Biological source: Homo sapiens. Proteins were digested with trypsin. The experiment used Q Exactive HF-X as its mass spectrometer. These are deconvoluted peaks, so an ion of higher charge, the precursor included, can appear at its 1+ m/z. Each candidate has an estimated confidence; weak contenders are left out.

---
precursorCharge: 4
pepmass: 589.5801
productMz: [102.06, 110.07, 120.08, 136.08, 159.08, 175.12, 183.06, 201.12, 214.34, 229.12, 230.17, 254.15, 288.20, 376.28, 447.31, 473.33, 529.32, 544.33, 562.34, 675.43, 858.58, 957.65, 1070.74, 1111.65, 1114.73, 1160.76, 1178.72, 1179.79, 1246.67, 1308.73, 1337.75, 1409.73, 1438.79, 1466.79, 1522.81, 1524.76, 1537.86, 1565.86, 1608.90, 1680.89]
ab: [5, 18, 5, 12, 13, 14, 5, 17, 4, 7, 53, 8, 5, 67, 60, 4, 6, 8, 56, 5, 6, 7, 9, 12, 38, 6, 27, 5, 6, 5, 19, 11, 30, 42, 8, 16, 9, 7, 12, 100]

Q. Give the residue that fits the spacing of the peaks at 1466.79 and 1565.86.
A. Delta = 99.07; match: valine (V) (residue mass 99.07).

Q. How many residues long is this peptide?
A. A total of 16 residues.

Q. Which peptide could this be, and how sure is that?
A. GTLYK(+229.16)YRPEEVDIDAK(+229.16)
ID confidence: firm

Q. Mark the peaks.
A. Imm-E (102.06) | Imm-Y (136.08) | b2 (159.08) | int. EV-CO (201.12) | int. EV (229.12) | cleaved tag (230.17) | b3-H2O (254.15) | y1 (376.28) | y2 (447.31) | y3-H2O (544.33) | y3 (562.34) | y4 (675.43) | b7 (1111.65) | b9 (1337.75) | a10 (1438.79) | b10 (1466.79) | a11 (1537.86) | b11 (1565.86) | b12 (1680.89)